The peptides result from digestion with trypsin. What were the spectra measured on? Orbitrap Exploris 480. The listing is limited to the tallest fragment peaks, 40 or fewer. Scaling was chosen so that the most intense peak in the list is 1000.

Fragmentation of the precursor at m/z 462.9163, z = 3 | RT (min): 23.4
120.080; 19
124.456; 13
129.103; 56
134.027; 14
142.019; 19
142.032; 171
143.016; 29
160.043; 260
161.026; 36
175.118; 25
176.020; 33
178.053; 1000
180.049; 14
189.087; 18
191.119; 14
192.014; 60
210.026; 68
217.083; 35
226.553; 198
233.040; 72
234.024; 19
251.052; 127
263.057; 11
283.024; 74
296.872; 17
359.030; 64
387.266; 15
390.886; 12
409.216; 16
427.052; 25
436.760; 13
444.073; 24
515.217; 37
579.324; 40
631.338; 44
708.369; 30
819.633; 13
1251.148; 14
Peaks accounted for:
175.118	y1
387.266	y3
631.338	y5
436.760	y7++
515.217	b4
Best match: ENRDLKDEIVR
Posterior probability: 90%
Modifications: none; Calculated monoisotopic mass: 1385.7263 Da; Error: +0.6 ppm; Share of listed intensity explained: 5%; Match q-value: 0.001; Observed mass: 1385.727 Da